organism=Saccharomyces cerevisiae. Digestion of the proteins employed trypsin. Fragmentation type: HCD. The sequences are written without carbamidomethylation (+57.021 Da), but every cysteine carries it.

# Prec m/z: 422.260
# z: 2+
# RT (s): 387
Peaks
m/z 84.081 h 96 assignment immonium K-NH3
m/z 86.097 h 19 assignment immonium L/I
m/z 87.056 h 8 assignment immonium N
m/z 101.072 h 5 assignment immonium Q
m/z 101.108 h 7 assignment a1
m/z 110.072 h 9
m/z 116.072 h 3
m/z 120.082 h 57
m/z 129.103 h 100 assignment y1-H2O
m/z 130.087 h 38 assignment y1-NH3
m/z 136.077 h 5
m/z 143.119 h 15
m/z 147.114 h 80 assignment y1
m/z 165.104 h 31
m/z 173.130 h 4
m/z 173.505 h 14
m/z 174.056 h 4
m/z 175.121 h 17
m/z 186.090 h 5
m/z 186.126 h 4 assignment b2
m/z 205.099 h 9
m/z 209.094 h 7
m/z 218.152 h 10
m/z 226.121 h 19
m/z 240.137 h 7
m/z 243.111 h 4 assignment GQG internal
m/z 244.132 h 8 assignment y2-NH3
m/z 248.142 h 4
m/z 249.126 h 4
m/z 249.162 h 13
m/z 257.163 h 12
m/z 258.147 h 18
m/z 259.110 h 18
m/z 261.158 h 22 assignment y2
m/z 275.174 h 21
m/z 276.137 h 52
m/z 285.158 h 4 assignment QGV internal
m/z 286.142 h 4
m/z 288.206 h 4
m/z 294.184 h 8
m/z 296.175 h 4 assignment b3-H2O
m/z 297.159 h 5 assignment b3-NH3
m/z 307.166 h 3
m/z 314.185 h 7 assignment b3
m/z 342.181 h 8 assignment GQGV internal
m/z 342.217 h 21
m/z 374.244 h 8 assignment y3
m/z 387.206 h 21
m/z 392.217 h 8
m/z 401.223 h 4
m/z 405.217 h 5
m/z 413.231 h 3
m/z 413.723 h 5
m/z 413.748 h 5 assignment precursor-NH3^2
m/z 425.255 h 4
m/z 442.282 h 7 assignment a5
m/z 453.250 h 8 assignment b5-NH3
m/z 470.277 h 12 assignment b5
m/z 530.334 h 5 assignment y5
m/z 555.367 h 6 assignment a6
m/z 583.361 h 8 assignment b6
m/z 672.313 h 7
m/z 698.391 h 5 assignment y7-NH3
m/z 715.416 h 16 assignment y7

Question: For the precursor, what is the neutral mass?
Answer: First m/z − 1.00728, then × 2: 842.505 Da.

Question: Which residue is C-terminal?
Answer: It is lysine (K).

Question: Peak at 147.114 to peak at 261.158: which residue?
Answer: A gap of 114.044 fits asparagine (N), residue mass 114.043.

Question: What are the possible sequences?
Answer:
1) KGQGVINK (confidence 99%)